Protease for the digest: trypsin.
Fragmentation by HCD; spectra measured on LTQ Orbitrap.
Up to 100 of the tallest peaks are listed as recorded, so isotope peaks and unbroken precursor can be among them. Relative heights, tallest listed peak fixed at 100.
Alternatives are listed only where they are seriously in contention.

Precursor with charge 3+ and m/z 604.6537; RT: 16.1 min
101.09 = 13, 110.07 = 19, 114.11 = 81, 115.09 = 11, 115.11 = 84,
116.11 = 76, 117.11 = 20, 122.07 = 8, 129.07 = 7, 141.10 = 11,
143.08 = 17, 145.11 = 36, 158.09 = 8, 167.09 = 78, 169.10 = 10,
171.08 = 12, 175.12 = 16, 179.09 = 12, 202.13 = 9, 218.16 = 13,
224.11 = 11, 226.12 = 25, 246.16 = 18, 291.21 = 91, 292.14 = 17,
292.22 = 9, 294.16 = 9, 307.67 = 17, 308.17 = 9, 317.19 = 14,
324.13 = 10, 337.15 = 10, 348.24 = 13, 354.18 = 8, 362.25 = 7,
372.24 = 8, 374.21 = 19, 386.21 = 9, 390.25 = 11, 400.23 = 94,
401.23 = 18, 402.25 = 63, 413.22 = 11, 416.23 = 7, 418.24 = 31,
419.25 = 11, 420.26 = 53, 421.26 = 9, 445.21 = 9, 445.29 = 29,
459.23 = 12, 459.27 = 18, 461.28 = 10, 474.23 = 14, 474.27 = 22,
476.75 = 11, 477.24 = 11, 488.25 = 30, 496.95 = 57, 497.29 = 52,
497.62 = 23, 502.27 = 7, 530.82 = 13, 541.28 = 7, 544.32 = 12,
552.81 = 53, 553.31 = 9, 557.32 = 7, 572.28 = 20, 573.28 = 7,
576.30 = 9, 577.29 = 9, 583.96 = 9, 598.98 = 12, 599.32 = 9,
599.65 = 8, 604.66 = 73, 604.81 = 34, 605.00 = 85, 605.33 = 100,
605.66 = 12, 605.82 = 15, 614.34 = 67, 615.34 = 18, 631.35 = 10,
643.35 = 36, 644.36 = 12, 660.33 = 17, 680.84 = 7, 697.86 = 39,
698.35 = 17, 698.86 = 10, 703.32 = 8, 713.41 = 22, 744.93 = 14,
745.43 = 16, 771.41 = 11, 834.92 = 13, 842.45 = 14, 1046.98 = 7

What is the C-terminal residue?
K, that is, lysine.

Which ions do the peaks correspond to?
[(291.21, "y1"), (420.26, "y2"), (614.34, "y3"), (307.67, "y3^2+"), (713.41, "y4"), (697.86, "y10^2+"), (246.16, "b1"), (317.19, "b2"), (418.24, "b3"), (643.35, "b5"), (771.41, "b6"), (842.45, "b7"), (402.25, "y2-H2O"), (476.75, "y6-H2O^2+"), (477.24, "y6-NH3^2+"), (576.30, "y8-H2O^2+"), (400.23, "b3-H2O"), (218.16, "a1"), (390.25, "a3"), (598.98, "parent-NH3^3+"), (226.12, "int PQ"), (294.16, "int VH(cam)"), (324.13, "int H(cam)E"), (354.18, "int PQQ"), (110.07, "imm. H"), (145.11, "intact tag"), (114.11, "reporter"), (115.11, "reporter"), (116.11, "reporter"), (117.11, "reporter"), (292.22, "y1 iso1"), (308.17, "y3^2+ iso1"), (401.23, "b3-H2O iso1"), (419.25, "b3 iso1"), (421.26, "y2 iso1"), (599.32, "parent-NH3^3+ iso1"), (599.65, "parent-NH3^3+ iso2"), (615.34, "y3 iso1"), (644.36, "b5 iso1"), (698.35, "y10^2+ iso1"), (698.86, "y10^2+ iso2")]

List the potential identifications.
1) (itraq4)-TATPQQAQEVH(cam)EK(itraq4) (fairly confident)

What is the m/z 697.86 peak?
m/z 697.86 is due to y10^2+, that is, the last 10 residues (PQQAQEVHEK), charge 2+.

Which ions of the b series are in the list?
b1, b2, b3, b5, b6 and b7.